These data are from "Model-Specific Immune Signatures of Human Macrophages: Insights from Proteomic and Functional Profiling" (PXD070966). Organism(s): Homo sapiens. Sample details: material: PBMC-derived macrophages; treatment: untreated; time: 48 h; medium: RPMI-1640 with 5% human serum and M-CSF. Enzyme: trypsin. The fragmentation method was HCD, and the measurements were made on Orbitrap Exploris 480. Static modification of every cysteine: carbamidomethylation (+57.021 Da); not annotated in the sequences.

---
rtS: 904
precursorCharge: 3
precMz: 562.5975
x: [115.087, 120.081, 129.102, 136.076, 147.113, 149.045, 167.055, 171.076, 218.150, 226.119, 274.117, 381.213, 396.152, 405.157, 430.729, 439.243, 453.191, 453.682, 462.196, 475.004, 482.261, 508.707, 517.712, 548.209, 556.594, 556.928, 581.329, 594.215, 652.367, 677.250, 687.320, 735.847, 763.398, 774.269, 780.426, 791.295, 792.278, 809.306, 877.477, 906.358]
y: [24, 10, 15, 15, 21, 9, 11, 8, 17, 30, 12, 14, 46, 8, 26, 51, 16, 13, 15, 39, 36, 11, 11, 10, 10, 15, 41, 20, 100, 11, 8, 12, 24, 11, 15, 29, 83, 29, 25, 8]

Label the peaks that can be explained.
147.11 → y1 +K
218.15 → y2 +A
381.21 → y3 +Y
482.26 → y4 +T
581.33 → y5 +V
652.37 → y6 +A
780.43 → y7 +Q
877.48 → y8 +P
439.24 → y8^2
687.32 → y12^2
735.85 → y13^2 +P
809.31 → b7
405.16 → b7^2
906.36 → b8 +P
453.68 → b8^2
517.71 → b9^2 +Q
129.10 → y1-H2O
763.40 → y7-NH3
430.73 → y8-NH3^2
548.21 → b5-NH3
274.12 → b5-H2O^2
677.25 → b6-NH3
791.30 → b7-H2O
792.28 → b7-NH3
396.15 → b7-H2O^2
508.71 → b9-H2O^2
556.59 → precursor-H2O^3
226.12 → PQ internal
594.22 → PHDED internal
136.08 → Y immonium
556.93 → precursor-H2O^3 isotope

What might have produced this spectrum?
#1 QSPHDEDPQAVTYAK: high, 99%

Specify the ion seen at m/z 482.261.
m/z 482.261 is assigned as y4, that is, the last 4 residues (TYAK), charge 1+.

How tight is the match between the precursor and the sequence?
Theory gives m/z 562.5970; the error is then +0.8 ppm.

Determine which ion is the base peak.
Assignment for m/z 652.367: y6, i.e. the last 6 residues (AVTYAK), charge 1+.